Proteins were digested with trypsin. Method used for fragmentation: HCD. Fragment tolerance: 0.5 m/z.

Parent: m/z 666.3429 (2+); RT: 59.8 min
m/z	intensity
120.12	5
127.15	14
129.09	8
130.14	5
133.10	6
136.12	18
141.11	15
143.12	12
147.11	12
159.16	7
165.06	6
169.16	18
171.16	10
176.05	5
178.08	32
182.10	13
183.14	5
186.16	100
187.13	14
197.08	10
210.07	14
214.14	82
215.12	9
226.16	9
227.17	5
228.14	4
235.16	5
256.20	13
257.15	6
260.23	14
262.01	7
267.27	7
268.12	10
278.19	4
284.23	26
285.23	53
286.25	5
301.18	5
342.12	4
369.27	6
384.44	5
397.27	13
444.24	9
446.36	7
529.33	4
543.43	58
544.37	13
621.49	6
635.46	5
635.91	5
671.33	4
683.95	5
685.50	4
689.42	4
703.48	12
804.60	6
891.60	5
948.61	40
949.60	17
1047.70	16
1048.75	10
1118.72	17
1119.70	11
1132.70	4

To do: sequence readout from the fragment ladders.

The precursor at m/z 666.3429, charge 2+, has a neutral mass of 1330.671 Da.

The y ions, taken from the C-terminus, build up from water plus a proton (19.018):
y1 147.11: +128.09 = K/Q
y2 260.23: +113.12 = L/I
y3 446.36: +186.13 = W
y4 543.43: +97.07 = P
y5 703.48: +160.05 = C(+57.02)
y6 804.60: +101.12 = T
y7 891.60: +87.00 = S
y8 948.61: +57.01 = G
y9 1047.70: +99.09 = V
y10 1118.72: +71.02 = A
MH+ - last y ion: 212.96 = a gap that may be G + R, or N + V (this step gives no order)

The b ladder begins at 1.007 (a proton) and is read from the N-terminus:
b2 214.14: +213.13 = a gap that may be G + R, or N + V (this step gives no order)
b3 285.23: +71.09 = A
b4 384.44: +99.21 = V

From these steps alone: [213.13]AVGSTC(+57.02)PWL(K/Q). L is written for L/I.

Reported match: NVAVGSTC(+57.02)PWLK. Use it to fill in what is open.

Gap 213.13 -> NV (213.111)
Total: 1330.670 Da calculated, 1330.671 Da from the precursor.

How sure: confident, 99%
Assignments:
- 147.11: y1
- 260.23: y2
- 446.36: y3
- 543.43: y4
- 703.48: y5
- 804.60: y6
- 891.60: y7
- 948.61: y8
- 1047.70: y9
- 1118.72: y10
- 214.14: b2
- 285.23: b3
- 384.44: b4
- 129.09: y1-H2O
- 685.50: y5-H2O
- 197.08: b2-NH3
- 267.27: b3-H2O
- 268.12: b3-NH3
- 186.16: a2
- 159.16: W immonium
- 544.37: y4 M+1
- 949.60: y8 M+1
- 1048.75: y9 M+1
- 1119.70: y10 M+1